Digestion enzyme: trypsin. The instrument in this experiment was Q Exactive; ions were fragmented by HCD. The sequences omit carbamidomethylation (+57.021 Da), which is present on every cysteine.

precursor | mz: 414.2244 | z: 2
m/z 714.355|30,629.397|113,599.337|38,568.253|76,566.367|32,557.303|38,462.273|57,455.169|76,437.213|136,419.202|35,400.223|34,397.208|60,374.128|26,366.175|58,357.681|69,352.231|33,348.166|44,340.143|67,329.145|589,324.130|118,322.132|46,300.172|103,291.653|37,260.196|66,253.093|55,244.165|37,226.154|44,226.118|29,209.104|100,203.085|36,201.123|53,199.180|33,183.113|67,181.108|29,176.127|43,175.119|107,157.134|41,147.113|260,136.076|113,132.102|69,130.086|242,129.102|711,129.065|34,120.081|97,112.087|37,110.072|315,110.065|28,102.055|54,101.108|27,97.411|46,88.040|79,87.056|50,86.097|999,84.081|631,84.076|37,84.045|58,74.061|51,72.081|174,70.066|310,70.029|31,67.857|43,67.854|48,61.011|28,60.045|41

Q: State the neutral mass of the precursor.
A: 826.434 Da, from (m/z − 1.00728) × 2.

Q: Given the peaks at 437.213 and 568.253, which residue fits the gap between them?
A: The gap comes to 131.040. The residue that fits is methionine (M), residue mass 131.040.

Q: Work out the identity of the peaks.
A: y1 +K 147.11, y2 +I 260.20, y4 +AM 462.27, y5 +H 599.34, y5^2 300.17, y6 +D 714.36, y6^2 357.68, b3 +LDH 366.18, b4 +A 437.21, b5 +M 568.25, y1-18 129.10, y1-17 130.09, y5-17^2 291.65, b3-18 348.17, b4-18 419.20, a2 201.12, internal DHA 324.13, internal HAM 340.14, internal DHAM 455.17, immonium K-17 84.08, immonium L/I 86.10, immonium D 88.04, immonium K 101.11, immonium H 110.07

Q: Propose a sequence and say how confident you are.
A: LDHAMIK, 0.99

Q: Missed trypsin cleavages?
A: No.